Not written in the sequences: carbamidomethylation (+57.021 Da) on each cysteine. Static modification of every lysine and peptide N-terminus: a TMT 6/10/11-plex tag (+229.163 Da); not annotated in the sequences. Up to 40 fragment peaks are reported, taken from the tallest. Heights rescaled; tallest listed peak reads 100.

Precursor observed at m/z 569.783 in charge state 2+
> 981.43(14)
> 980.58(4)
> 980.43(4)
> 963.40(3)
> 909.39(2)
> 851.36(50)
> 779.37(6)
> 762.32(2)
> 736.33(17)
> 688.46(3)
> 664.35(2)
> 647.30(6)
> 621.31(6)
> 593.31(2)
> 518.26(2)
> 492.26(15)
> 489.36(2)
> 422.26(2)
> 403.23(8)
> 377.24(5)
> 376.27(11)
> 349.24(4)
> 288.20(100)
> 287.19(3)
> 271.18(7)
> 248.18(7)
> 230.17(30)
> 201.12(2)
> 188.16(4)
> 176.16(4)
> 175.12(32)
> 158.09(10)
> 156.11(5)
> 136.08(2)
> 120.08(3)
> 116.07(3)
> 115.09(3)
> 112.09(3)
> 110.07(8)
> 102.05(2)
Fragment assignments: 175.12 y1; 288.20 y2; 403.23 y3; 518.26 y4; 647.30 y5; 762.32 y6; 377.24 b1; 492.26 b2; 621.31 b3; 736.33 b4; 851.36 b5; 158.09 y1-NH3; 271.18 y2-NH3; 349.24 a1; 593.31 a3; 102.05 E immonium; 112.09 R-NH3 immonium; 120.08 F immonium; 230.17 intact tag
Sequences that fit:
1. FDEDDLR (99%)
Modifications: only the fixed ones
Molecular formula: C46[13C]4H76N11[15N]O18
Calculated mass: 1137.5505 Da
Explained intensity: 76%
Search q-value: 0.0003
Protein: Calponin-homology (CH) domain-containing protein (NEMVEDRAFT_v1g239614, A7RNL3)
Protein's organism: Nematostella vectensis

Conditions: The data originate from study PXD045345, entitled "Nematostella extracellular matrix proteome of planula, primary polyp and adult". Species sampled: Nematostella vectensis. Experimental condition: material: decellularized mesoglea (extracellular matrix). The proteins underwent trypsin digestion. The peptides were measured on Q Exactive.